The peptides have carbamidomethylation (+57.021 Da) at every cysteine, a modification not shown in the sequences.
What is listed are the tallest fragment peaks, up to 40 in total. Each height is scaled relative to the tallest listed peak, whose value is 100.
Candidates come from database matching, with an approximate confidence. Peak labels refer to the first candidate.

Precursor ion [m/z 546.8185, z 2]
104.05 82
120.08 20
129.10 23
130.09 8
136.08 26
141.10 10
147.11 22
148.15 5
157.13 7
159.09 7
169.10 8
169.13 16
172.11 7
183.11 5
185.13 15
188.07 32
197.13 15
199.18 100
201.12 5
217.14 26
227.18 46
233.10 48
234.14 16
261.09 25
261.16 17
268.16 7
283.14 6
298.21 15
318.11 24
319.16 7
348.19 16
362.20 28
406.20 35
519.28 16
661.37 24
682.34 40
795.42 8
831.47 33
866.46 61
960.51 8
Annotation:
- 147.11: y1
- 319.16: y3
- 406.20: y4
- 519.28: y5
- 682.34: y6
- 795.42: y7
- 866.46: y8
- 227.18: b2
- 298.21: b3
- 129.10: y1-H2O
- 130.09: y1-NH3
- 199.18: a2
- 157.13: int LA-CO
- 183.11: int LS-H2O
- 185.13: int LA
- 201.12: int LS
- 348.19: int ALY
- 136.08: imm(Y)
Rank 1: LLALYLSGDK (99%)
Chemical formula: C51H85N11O15
Calculated mass: 1091.6227 Da
Share of listed intensity explained: 50%
Protein: Coatomer subunit epsilon-1 (COPE1, Q9MAX6)
Organism: Oryza sativa
Apparently also in the isolation window: MEGLLWGASK (2+, m/z 546.28): y2 234.14, b2 261.09, b3 318.11, y4 362.20, y6 661.37, y8 831.47

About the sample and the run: The sample under study is from Oryza sativa. Sample conditions: material: etiolated seedlings; treatment: ethylene; dose: 10 μL/L; time: 8 h ethylene, 2-day-old seedlings; extract: GFP-Trap immunoprecipitation. The enzyme used for digestion was trypsin. Source instrument: Q Exactive.